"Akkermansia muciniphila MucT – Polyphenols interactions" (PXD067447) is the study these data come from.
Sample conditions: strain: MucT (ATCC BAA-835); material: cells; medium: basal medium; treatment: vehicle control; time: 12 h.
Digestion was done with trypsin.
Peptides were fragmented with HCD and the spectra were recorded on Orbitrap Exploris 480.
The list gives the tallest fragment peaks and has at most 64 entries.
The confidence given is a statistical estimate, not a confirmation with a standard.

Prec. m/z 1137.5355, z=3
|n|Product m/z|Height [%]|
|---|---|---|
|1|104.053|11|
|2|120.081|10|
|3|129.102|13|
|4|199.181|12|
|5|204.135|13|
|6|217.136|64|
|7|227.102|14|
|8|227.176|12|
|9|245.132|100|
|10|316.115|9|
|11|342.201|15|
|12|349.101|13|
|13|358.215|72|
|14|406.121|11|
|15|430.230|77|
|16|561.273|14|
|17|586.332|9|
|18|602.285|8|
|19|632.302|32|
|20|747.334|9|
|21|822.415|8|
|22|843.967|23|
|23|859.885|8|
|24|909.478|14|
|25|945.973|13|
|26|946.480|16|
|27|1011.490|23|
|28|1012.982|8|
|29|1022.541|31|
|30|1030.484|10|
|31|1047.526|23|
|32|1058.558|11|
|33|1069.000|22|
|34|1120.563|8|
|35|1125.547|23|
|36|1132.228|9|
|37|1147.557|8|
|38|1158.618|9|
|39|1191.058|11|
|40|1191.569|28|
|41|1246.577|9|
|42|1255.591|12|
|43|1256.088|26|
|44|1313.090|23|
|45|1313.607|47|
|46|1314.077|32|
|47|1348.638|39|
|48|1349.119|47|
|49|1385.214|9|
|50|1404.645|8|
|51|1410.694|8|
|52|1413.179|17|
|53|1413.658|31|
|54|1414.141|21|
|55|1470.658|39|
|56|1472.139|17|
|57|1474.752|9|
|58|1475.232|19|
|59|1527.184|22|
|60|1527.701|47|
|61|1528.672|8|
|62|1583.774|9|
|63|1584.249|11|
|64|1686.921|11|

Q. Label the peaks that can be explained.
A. 204.135 y2, 430.230 y4, 561.273 y5, 632.302 y6, 747.334 y7, 945.973 y17^2, 1011.490 y18^2, 1069.000 y19^2, 1125.547 y20^2, 1191.058 y21^2, 1255.591 y22^2, 1313.090 y23^2, 1348.638 y24^2, 1470.658 y26^2, 1527.184 y27^2, 245.132 b2, 358.215 b3, 586.332 b5, 1030.484 b9, 129.102 y1-H2O, 1246.577 y22-H2O^2, 1404.645 y25-NH3^2, 217.136 a2, 199.181 int(LI-CO), 227.102 int(PE), 227.176 int(LI), 316.115 int(DEA), 342.201 int(ILD), 104.053 immonium M, 120.081 immonium F, 946.480 y17^2+i, 1191.569 y21^2+i, 1256.088 y22^2+i

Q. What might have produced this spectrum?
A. MLILDEADEMLDMGFLEDIERIADAMPEGK (99%)